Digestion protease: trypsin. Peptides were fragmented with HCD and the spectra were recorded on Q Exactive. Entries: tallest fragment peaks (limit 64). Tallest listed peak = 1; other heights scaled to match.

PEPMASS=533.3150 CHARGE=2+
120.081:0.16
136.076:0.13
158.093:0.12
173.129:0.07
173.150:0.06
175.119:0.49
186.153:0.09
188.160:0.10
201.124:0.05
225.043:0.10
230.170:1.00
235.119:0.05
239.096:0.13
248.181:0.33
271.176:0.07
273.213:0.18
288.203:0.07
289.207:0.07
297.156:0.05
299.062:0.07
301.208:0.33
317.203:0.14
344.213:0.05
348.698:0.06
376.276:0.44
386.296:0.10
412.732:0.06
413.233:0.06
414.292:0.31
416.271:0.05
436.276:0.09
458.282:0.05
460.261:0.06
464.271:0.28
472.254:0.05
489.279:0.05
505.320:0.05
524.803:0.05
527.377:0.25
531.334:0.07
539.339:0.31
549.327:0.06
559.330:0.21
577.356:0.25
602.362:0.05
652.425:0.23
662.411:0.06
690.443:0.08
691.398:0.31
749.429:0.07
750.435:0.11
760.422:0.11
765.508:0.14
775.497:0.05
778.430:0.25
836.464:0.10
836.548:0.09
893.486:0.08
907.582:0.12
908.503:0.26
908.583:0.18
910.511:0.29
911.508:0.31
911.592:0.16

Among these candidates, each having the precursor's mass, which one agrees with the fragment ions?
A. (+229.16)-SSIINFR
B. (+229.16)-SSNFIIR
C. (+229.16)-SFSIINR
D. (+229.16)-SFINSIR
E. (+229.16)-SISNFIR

The answer is D.

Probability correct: 99%
Fragment annotation: 120.081 imm(F), 158.093 y1-NH3, 175.119 y1, 230.170 intact tag, 271.176 y2-NH3, 288.203 y2, 289.207 a1, 317.203 b1, 436.276 a2, 464.271 b2, 472.254 y4-NH3, 489.279 y4, 524.803 parent-NH3(2+), 577.356 b3, 602.362 y5, 691.398 b4, 749.429 y6, 750.435 a5, 760.422 b5-H2O, 778.430 b5